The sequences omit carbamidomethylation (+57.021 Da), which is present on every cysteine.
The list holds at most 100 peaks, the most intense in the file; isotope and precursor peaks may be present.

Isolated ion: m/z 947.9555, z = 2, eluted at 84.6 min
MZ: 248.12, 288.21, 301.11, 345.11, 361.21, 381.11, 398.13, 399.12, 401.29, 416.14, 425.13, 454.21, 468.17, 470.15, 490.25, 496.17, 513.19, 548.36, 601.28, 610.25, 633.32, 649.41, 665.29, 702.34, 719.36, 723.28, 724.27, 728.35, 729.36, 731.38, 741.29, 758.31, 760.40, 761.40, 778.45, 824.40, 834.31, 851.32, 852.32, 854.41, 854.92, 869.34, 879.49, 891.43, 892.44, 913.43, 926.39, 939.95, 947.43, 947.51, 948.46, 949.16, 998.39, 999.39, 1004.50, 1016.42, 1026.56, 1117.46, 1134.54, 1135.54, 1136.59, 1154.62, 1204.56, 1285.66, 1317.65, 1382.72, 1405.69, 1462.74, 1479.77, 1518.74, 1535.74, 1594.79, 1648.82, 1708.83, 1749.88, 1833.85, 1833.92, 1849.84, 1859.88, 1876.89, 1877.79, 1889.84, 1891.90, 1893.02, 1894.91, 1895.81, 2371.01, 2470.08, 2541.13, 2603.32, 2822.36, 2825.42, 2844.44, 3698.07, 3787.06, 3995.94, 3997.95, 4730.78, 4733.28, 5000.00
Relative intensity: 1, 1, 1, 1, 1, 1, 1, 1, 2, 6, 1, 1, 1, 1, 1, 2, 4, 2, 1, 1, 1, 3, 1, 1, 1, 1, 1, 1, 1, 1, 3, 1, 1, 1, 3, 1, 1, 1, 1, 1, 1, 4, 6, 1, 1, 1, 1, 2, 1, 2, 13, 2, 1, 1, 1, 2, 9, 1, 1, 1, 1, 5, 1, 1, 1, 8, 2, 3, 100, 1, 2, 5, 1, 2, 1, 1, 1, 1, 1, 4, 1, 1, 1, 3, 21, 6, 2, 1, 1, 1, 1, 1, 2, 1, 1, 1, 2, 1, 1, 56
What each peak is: 288.21 (y_2); 401.29 (y_3); 548.36 (y_4); 649.41 (y_5); 778.45 (y_6); 879.49 (y_7); 1026.56 (y_8); 1154.62 (y_9); 1285.66 (y_10); 1382.72 (y_11); 1479.77 (y_12); 1594.79 (y_13); 1708.83 (y_14); 301.11 (b_3); 416.14 (b_4); 513.19 (b_5); 610.25 (b_6); 741.29 (b_7); 869.34 (b_8); 1016.42 (b_9); 1117.46 (b_10); 1462.74 (y_12-17); 731.38 (y_12-18^2+); 398.13 (b_4-18); 399.12 (b_4-17); 496.17 (b_5-17); 723.28 (b_7-18); 724.27 (b_7-17); 1894.91 (precursor); 345.11 (int. DND); 454.21 (int. PPMQ); 601.28 (int. PPMQF)
Match: ADNDPPMQFTETFLLR 0.99
Mods: none; Bonds covered: 13 of 15; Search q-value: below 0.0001; Order not shown by the fragments: A1-D2, L15-R16

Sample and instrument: Source organism: Adineta vaga. The sample: material: whole animal soluble protein extract. Cleaved with trypsin. The instrument in this experiment was timsTOF Pro.